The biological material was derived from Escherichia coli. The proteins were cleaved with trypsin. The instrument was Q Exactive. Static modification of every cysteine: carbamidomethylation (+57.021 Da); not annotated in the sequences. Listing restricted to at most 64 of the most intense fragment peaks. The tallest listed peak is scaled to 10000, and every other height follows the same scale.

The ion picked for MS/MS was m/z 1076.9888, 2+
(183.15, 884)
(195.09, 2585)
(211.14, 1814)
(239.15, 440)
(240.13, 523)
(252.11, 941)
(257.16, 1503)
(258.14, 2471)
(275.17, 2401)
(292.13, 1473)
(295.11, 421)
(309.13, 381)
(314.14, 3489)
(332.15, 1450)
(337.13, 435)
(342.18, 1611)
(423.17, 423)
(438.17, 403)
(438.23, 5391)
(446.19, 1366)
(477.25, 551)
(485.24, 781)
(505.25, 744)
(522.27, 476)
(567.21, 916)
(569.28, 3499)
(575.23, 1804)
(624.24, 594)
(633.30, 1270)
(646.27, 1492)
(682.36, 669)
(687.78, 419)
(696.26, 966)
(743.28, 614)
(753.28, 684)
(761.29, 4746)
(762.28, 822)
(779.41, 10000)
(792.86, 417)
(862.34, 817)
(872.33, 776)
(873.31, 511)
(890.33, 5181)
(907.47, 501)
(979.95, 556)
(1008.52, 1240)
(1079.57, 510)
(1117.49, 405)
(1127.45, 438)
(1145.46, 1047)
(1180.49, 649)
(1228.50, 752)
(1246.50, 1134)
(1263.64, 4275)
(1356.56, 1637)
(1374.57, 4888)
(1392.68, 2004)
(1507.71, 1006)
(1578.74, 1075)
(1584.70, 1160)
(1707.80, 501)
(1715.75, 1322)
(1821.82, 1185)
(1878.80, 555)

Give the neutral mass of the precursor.
2151.963 Da, obtained as 2 × (m/z − 1.00728).

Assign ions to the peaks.
275.17 y2 +QK | 438.23 y3 +Y | 569.28 y4 +M | 682.36 y5 +L | 779.41 y6 +P | 907.47 y7 +Q | 1008.52 y8 +T | 1079.57 y9 +A | 1263.64 y11 +PS | 1392.68 y12 +E | 1507.71 y13 +D | 1578.74 y14 +A | 1707.80 y15 +E | 1821.82 y16 +N | 979.95 y17²⁺ +H | 195.09 b2 +HG | 332.15 b3 +H | 446.19 b4 +N | 575.23 b5 +E | 646.27 b6 +A | 761.29 b7 +D | 1145.46 b11 | 1246.50 b12 +T | 1374.57 b13 +Q | 687.78 b13²⁺ | 1584.70 b15 +PL | 792.86 b15²⁺ | 1715.75 b16 +M | 1878.80 b17 +Y | 257.16 y2-H2O | 258.14 y2-NH3 | 314.14 b3-H2O | 743.28 b7-H2O | 872.33 b8-H2O | 873.31 b8-NH3 | 1127.45 b11-H2O | 1228.50 b12-H2O | 1356.56 b13-H2O | 183.15 internal PL-CO | 211.14 internal PL | 252.11 internal HN | 292.13 internal YQ | 295.11 internal MY | 309.13 internal GHN | 342.18 internal PLM | 423.17 internal MYQ | 438.17 internal GHNE | 485.24 internal PSATQ | 505.25 internal PLMY | 633.30 internal PLMYQ

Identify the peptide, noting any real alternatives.
1) HGHNEADEPSATQPLMYQK (almost certain)